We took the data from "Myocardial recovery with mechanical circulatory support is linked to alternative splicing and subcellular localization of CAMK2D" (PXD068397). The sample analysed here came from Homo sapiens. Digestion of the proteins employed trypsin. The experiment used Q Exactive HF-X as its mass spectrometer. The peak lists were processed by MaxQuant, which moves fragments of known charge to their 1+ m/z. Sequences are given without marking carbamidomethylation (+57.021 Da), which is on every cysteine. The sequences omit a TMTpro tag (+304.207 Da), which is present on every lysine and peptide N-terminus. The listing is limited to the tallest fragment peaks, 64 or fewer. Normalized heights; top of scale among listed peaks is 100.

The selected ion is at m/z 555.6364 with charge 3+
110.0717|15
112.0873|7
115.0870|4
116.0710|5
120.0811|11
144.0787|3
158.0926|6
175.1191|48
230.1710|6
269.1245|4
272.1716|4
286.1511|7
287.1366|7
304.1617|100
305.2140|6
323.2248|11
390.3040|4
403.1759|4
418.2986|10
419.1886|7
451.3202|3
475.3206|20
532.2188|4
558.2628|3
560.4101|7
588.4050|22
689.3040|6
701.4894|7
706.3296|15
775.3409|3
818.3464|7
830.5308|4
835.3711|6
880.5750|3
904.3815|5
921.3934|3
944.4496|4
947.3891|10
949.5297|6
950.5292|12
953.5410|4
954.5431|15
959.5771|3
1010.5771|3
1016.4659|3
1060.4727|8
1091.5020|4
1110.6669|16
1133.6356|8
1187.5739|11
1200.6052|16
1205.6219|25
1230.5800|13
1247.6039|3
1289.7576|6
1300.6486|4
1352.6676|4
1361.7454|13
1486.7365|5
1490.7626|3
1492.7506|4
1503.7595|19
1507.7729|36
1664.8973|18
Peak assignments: 304.16 (y2), 175.12 (y1), 588.41 (b3), 475.32 (b2), 1664.90 (parent), 706.33 (y5), 1361.75 (b9), 1230.58 (y10-NH3), 947.39 (y7-NH3), 418.30 (b1), 1060.47 (y8-NH3), 560.41 (a3), 818.35 (y6-NH3), 287.14 (y2-NH3), 419.19 (y3), 286.15 (y2-H2O), 112.09 (R-NH3 immonium), 701.49 (b4), 158.09 (y1-NH3), 305.21 (tag ion), 835.37 (y6), 689.30 (y5-NH3), 403.18 (internal MRD), 830.53 (b5), 532.22 (internal EMRD), 390.30 (a1), 1247.60 (y10), 959.58 (b6), 558.26 (y4-NH3)
Shortlist:
  LGLLEEMRDER: 0.99
Molecular formula: C64[13C]7H122N18[15N]2O23S; Theoretical neutral mass: 1663.8888 Da; Precursor mass error: -0.9 ppm; Matched intensity: 56%; Neutral mass: 1663.887 Da; Stretches of unproven order: M7-R8